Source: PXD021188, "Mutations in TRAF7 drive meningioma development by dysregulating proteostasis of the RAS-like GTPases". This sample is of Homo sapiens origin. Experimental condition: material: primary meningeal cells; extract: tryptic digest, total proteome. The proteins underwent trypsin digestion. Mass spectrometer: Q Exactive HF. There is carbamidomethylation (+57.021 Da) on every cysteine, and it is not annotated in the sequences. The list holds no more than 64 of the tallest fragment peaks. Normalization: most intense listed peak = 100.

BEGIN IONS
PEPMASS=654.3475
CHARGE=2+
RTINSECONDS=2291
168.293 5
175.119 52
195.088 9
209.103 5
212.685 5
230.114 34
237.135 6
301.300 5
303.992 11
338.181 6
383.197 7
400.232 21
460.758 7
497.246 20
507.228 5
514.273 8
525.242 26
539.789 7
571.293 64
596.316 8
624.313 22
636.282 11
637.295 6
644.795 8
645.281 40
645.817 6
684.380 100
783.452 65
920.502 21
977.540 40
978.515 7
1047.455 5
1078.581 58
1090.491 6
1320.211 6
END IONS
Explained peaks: 175.119 y1, 195.088 GH internal, 230.114 b2, 237.135 HV internal, 383.197 y3-NH3, 400.232 y3, 460.758 y8^2, 497.246 y4-NH3, 507.228 b5-H2O, 514.273 y4, 525.242 b5, 539.789 y10^2, 571.293 y5, 596.316 a6, 624.313 b6, 684.380 y6, 783.452 y7, 920.502 y8, 977.540 y9, 1078.581 y10
Candidate: TQTGHVLGNPQR
Assignment confidence: firm, 99%
Also possible: none close
Modified residues: none
Calculated monoisotopic mass: 1306.6742 Da
Precursor mass error: +4.8 ppm
Intensity explained: 82%
Bonds covered: 9 of 11
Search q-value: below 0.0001
From protein: E3 ubiquitin-protein ligase RNF213 (RNF213, Q63HN8)
Protein positions: 4553-4564
Observed mass: 1306.680 Da